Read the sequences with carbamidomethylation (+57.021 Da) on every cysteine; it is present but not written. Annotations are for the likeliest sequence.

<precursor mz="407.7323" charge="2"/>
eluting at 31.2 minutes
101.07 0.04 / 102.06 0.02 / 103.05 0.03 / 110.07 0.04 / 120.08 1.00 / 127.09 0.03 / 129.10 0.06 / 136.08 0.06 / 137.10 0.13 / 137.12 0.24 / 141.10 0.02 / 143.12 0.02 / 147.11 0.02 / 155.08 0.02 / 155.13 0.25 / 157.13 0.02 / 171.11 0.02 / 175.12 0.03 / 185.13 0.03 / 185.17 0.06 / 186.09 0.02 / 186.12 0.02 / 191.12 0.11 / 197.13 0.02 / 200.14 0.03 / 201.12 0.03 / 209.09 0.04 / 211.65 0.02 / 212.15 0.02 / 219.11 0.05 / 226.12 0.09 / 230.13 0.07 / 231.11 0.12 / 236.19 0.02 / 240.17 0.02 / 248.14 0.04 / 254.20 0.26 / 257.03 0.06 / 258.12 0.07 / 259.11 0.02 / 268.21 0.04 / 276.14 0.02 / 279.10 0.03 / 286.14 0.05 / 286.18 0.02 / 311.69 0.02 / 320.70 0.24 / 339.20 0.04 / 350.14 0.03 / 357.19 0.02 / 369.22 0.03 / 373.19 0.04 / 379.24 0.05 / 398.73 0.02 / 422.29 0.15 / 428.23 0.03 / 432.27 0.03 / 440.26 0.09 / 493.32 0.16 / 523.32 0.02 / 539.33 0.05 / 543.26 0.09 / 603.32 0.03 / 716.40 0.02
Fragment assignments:
155.13: y1 +K[+8.0142]
254.20: y2 +V
369.22: y3 +D
440.26: y4 +A
539.33: y5 +V
276.14: b2 +QF
137.12: y1-H2O
236.19: y2-H2O
258.12: b2-H2O
259.11: b2-NH3
357.19: b3-H2O
428.23: b4-H2O
543.26: b5-H2O
101.07: a1
248.14: a2
398.73: precursor-H2O++
143.12: int. VA-CO
171.11: int. VA
286.14: int. VAD
120.08: Imm-F
Peptide matches: {"QFVADVK[+8.0142]": 0.99}
Precursor error: +3.0 ppm | Matched intensity: 52% | Cleavages seen: 5 of 6 | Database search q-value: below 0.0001 | From protein: Protein SGT1 homolog (SUGT1, Q9Y2Z0) | Observed mass: 813.450 Da

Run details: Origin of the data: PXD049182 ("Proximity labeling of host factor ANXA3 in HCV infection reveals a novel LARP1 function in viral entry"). Proteins were proteolysed with trypsin. Instrument: Q Exactive, HCD.